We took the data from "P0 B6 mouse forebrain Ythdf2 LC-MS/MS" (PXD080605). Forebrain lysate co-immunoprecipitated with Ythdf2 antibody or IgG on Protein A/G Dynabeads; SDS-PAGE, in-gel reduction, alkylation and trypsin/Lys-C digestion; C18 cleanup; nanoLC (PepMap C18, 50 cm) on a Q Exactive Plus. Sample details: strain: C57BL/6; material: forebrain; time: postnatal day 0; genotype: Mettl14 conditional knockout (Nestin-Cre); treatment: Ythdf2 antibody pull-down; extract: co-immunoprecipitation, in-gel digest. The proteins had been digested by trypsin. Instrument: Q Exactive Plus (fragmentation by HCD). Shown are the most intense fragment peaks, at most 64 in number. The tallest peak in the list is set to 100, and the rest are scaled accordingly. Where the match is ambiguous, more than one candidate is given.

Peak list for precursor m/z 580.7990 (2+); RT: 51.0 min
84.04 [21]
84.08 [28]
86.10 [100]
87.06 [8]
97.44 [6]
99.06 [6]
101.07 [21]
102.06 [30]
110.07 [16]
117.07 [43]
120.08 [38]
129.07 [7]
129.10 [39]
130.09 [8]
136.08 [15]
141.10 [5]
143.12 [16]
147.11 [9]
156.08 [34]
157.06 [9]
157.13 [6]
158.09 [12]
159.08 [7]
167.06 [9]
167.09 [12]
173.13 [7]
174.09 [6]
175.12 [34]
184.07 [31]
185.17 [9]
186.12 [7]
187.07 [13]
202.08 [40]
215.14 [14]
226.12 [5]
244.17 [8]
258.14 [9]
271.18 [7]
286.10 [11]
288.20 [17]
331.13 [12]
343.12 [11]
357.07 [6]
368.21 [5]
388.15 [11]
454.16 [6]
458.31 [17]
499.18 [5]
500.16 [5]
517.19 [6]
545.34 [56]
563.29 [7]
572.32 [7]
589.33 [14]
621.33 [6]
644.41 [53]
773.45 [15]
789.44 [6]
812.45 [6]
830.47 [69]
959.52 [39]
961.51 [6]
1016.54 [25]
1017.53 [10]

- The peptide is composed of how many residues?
  Length: 11 residues.

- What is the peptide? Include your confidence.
  [+57.0215]-SGEGEVSGLLR
Estimated probability: 0.85

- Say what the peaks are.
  {"y1": 175.12, "y2": 288.20, "y4": 458.31, "y5": 545.34, "y6": 644.41, "y7": 773.45, "y8": 830.47, "y9": 959.52, "y10": 1016.54, "b2": 202.08, "b3": 331.13, "b4": 388.15, "b5": 517.19, "y1-NH3": 158.09, "y2-NH3": 271.18, "y8-H2O": 812.45, "b2-H2O": 184.07, "b5-H2O": 499.18, "a1": 117.07, "a2": 174.09, "int GE-CO": 159.08, "int GE": 187.07, "int SGL": 258.14, "imm. E-H2O": 84.04, "imm. L/I": 86.10, "imm. E": 102.06}

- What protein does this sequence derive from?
  Transcription intermediary factor 1-beta (Trim28, Q62318), residues 473 to 483.

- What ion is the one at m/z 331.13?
  The signal at m/z 331.13 is annotated b3: the first 3 residues (SGE), charge 1+.

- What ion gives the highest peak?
  m/z 86.10 is identified as imm. L/I, representing the immonium ion of leucine or isoleucine.

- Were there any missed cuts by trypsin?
  No site was missed.